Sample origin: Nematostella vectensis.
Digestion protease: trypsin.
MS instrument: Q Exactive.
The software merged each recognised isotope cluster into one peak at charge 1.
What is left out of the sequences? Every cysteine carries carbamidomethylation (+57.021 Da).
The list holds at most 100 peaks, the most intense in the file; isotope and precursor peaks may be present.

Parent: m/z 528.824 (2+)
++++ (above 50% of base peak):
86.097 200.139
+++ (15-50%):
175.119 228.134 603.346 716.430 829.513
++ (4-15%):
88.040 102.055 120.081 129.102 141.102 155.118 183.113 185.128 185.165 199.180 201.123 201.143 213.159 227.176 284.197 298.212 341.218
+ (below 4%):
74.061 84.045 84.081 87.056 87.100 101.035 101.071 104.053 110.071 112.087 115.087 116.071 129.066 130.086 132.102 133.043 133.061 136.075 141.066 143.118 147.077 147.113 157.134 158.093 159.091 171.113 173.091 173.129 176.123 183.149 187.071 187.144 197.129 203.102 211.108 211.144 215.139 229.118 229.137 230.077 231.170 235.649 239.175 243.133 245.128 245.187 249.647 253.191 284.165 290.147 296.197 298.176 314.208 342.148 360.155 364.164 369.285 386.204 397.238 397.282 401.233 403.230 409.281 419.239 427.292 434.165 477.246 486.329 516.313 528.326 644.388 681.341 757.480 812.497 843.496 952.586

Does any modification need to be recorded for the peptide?
No modification to report.

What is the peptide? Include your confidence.
1. NIIISLIDR | 0.99

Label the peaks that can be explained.
mz,ion
200.139,a2
86.097,imm(L/I)
228.134,b2
829.513,y7
716.430,y6
603.346,y5
175.119,y1
341.218,b3
183.113,internal IS-H2O
199.180,internal II-CO
88.040,imm(D)
201.143,a2 13C
227.176,internal II
201.123,internal IS
516.313,y4
87.100,imm(L/I) 13C
403.230,y3
87.056,a1
296.197,internal IIS-H2O
229.137,b2 13C
314.208,internal IIS
158.093,y1-NH3
386.204,y3-NH3
229.118,internal ID
290.147,y2
211.108,b2-NH3
427.292,internal IIIS
112.087,imm(R-NH3)
176.123,y1 13C
173.129,internal IS-CO